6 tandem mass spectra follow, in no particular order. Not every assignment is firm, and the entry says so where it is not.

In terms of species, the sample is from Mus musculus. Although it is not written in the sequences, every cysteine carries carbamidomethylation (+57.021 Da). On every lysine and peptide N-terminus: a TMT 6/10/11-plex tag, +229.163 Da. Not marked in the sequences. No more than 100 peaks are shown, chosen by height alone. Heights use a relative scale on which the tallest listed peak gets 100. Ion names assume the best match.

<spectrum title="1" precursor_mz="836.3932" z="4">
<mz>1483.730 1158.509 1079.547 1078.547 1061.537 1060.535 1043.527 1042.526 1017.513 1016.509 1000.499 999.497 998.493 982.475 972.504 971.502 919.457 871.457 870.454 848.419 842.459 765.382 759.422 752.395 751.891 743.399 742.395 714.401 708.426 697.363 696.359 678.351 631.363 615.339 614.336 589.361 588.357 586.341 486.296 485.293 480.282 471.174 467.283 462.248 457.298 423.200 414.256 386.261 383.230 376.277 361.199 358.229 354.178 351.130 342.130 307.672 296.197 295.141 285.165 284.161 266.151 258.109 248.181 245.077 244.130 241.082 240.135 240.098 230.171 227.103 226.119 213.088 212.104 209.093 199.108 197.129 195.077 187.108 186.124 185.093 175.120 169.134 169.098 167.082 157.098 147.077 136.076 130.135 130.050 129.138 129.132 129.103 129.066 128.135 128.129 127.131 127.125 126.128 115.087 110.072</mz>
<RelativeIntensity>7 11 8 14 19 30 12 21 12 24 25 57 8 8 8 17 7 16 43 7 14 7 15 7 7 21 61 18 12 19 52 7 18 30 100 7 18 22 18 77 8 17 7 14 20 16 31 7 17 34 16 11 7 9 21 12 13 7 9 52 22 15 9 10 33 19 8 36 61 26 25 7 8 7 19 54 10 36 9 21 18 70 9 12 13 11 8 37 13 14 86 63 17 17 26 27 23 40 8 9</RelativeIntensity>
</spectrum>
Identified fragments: none
ID: unidentified

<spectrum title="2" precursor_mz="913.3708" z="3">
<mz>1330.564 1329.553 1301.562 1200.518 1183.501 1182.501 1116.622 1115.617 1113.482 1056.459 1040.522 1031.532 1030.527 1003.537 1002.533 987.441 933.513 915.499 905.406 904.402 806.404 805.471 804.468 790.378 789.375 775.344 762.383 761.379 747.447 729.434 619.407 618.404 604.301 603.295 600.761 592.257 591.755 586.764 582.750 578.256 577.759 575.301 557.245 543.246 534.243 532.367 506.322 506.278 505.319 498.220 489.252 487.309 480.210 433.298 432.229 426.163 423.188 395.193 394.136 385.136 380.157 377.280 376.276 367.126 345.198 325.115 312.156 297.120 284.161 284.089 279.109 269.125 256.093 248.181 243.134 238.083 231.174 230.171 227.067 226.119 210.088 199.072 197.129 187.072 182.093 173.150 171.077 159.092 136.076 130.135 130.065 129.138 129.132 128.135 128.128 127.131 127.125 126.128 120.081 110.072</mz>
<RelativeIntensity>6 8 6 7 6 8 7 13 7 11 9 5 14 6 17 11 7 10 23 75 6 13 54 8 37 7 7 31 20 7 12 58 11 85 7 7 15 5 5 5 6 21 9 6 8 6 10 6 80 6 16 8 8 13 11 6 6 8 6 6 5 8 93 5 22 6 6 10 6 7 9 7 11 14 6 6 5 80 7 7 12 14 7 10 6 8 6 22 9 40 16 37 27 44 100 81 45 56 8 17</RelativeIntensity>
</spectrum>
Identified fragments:
376.276  y1 +K
505.319  y2 +E
618.404  y3 +L
747.447  y4 +E
804.468  y5 +G
933.513  y6 +E
345.198  b1 +D
432.229  b2 +S
489.252  b3 +G
603.295  b4 +N
789.375  b5 +W
904.402  b6 +D
487.309  y2-H2O
729.434  y4-H2O
915.499  y6-H2O
1002.533  y7-H3PO4
1115.617  y8-H3PO4
987.441  b7-H2O
575.301  a4
761.379  a5
187.072  EG internal
243.134  EL internal
159.092  immonium W
230.171  whole tag
126.128  reporter ion
127.125  reporter ion
127.131  reporter ion
128.128  reporter ion
128.135  reporter ion
129.132  reporter ion
129.138  reporter ion
130.135  reporter ion
231.174  whole tag 13C
377.280  y1 13C
506.322  y2 13C
604.301  b4 13C
619.407  y3 13C
762.383  a5 13C
790.378  b5 13C
805.471  y5 13C
905.406  b6 13C
1003.537  y7-H3PO4 13C
1116.622  y8-H3PO4 13C
ID: DSGNWDTS[Phospho]GS[Phospho]ELS[Phospho]EGELEK
Probability: 45%
Close rivals: DSGNWDT[Phospho]S[Phospho]GSELS[Phospho]EGELEK [35%]; DSGNWDT[Phospho]SGS[Phospho]ELS[Phospho]EGELEK [20%]
The peaks do not settle the modification site.
Organism: Mus musculus

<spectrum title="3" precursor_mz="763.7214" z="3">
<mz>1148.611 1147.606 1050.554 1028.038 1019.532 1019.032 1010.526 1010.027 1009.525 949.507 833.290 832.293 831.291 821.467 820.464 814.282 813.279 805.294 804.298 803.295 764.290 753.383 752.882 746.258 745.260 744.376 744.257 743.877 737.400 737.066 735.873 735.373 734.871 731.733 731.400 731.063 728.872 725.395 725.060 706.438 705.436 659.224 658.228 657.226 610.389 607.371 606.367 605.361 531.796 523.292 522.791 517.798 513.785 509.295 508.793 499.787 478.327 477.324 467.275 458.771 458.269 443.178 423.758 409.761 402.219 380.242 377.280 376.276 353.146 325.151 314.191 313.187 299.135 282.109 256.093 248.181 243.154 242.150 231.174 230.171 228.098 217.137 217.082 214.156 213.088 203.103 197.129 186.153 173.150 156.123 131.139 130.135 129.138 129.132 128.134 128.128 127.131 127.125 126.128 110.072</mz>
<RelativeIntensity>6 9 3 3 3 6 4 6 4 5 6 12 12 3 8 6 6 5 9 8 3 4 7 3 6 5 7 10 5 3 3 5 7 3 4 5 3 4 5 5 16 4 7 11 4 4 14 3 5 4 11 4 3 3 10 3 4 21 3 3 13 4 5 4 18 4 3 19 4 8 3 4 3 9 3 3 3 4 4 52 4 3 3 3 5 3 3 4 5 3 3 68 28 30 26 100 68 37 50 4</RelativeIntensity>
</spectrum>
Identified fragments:
376.276  y1 +K
477.324  y2 +T
606.367  y3 +E
705.436  y4 +V
820.464  y5 +D
949.507  y6 +E
1050.554  y7 +T
1147.606  y8 +P
402.219  b2 +GD
380.242  b3++ +K
423.758  b4++ +S
458.269  b5-H3PO4++
522.791  b6-H3PO4++
743.877  b10-H3PO4++
731.063  parent-H3PO4+++
443.178  PTED internal
230.171  whole tag
126.128  reporter ion
127.125  reporter ion
127.131  reporter ion
128.128  reporter ion
128.134  reporter ion
129.132  reporter ion
129.138  reporter ion
130.135  reporter ion
131.139  reporter ion
231.174  whole tag 13C
377.280  y1 13C
458.771  b5-H3PO4++ 13C
478.327  y2 13C
523.292  b6-H3PO4++ 13C
607.371  y3 13C
706.438  y4 13C
731.400  parent-H3PO4+++ 13C
731.733  parent-H3PO4+++ 13C2
744.376  b10-H3PO4++ 13C
821.467  y5 13C
1148.611  y8 13C
ID: GDKSS[Phospho]EPTEDVETK
Probability: 90%
Close rivals: GDKS[Phospho]SEPTEDVETK [5%]
The peaks do not settle the modification site.
Error: +1.3 ppm

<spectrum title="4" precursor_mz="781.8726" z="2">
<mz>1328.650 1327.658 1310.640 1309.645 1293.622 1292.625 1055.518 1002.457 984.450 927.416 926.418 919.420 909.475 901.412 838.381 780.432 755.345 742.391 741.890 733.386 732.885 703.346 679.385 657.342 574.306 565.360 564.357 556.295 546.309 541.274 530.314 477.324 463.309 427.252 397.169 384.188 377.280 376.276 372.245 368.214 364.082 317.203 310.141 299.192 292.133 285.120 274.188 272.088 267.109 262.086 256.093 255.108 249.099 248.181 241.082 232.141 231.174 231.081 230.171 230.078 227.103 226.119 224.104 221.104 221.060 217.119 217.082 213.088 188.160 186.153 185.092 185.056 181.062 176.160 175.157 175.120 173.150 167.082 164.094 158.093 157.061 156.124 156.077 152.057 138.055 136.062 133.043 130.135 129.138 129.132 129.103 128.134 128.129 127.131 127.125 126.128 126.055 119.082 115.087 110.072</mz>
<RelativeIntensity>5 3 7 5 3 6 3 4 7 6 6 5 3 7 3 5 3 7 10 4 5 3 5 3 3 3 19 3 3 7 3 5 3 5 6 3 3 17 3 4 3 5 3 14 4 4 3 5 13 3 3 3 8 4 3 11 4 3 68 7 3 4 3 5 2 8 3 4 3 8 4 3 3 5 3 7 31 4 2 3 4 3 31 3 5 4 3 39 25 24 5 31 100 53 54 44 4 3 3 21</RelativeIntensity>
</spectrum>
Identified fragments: none
ID: none found

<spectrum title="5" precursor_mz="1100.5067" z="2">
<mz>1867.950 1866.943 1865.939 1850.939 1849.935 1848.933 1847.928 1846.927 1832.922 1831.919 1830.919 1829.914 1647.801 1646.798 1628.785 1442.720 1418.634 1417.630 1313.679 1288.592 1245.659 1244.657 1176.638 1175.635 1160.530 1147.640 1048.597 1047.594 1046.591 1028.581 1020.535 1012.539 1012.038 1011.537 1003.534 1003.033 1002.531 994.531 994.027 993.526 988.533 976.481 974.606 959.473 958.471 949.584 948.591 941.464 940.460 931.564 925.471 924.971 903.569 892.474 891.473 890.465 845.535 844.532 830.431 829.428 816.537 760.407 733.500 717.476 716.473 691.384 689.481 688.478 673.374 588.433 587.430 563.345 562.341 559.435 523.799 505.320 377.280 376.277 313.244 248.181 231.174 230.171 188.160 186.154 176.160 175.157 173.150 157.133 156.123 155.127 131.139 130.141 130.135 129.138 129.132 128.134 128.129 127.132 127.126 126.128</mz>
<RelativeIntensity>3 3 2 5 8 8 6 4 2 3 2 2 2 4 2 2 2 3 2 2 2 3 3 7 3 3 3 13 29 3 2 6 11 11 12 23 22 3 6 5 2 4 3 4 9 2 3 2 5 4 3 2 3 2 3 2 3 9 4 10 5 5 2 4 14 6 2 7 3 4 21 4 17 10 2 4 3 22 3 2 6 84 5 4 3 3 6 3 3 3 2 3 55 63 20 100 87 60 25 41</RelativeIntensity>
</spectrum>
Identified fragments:
376.277  y1 +K
505.320  y2 +E
562.341  y3 +G
691.384  y4 +E
587.430  b1 +K
716.473  b2 +E
844.532  b3 +Q
931.564  b4 +S
1046.591  b5 +D
1175.635  b6 +E
673.374  y4-H2O
760.407  y5-H3PO4
1028.581  b5-H2O
1244.657  b7-H3PO4
559.435  a1
688.478  a2
816.537  a3
903.569  a4
1147.640  a6
230.171  whole tag
126.128  reporter ion
127.126  reporter ion
127.132  reporter ion
128.129  reporter ion
128.134  reporter ion
129.132  reporter ion
129.138  reporter ion
130.135  reporter ion
130.141  reporter ion
131.139  reporter ion
231.174  whole tag 13C
377.280  y1 13C
563.345  y3 13C
588.433  b1 13C
689.481  a2 13C
717.476  b2 13C
845.535  b3 13C
1047.594  b5 13C
1048.597  b5 13C2
1176.638  b6 13C
1245.659  b7-H3PO4 13C
ID: KEQSDES[Phospho]S[Phospho]EGEK
Probability: 95%
Error: +1.6 ppm | Organism: Mus musculus

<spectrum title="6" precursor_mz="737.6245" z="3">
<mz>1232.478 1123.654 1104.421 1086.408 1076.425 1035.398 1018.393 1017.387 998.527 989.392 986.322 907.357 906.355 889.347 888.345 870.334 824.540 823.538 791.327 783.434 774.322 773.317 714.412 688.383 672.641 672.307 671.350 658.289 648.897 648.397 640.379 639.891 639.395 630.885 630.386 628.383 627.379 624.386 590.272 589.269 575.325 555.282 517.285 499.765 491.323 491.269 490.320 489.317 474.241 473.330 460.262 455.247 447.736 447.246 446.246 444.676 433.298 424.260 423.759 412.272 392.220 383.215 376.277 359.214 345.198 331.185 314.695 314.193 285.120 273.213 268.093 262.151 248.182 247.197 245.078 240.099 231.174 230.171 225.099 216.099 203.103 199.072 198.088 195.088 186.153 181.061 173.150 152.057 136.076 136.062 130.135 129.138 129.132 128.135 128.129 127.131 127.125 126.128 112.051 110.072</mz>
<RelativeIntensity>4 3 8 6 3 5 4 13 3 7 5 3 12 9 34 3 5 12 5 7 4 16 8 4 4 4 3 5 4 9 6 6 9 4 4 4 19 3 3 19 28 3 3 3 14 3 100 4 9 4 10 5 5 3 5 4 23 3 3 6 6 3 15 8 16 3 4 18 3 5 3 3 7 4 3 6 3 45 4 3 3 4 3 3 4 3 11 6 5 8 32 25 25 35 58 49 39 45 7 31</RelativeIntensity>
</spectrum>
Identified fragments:
376.277  y1 +K
433.298  y2 +G
490.320  y3 +G
627.379  y4 +H
314.193  y4++
714.412  y5 +S
345.198  b1 +D
474.241  b2 +E
589.269  b3 +D
986.322  b6 +S[Phospho]DD
783.434  y6-H3PO4
392.220  y6-H3PO4++
998.527  y8-H3PO4
499.765  y8-H3PO4++
658.289  b4-H3PO4
773.317  b5-H3PO4
888.345  b6-H3PO4
1017.387  b7-H3PO4
1104.421  b8-H3PO4
1232.478  b9-H3PO4
446.246  a2
195.088  HG internal
198.088  SQ-H2O internal
216.099  SQ internal
225.099  SH internal
245.078  ED internal
110.072  immonium H
230.171  whole tag
126.128  reporter ion
127.125  reporter ion
127.131  reporter ion
128.129  reporter ion
128.135  reporter ion
129.132  reporter ion
129.138  reporter ion
130.135  reporter ion
231.174  whole tag 13C
314.695  y4++ 13C
447.246  a2 13C
491.323  y3 13C
590.272  b3 13C
628.383  y4 13C
774.322  b5-H3PO4 13C
889.347  b6-H3PO4 13C
1018.393  b7-H3PO4 13C
ID: DEDS[Phospho]DDESQS[Phospho]SHGGK
Probability: 90%
Error: +2.8 ppm | Organism: Mus musculus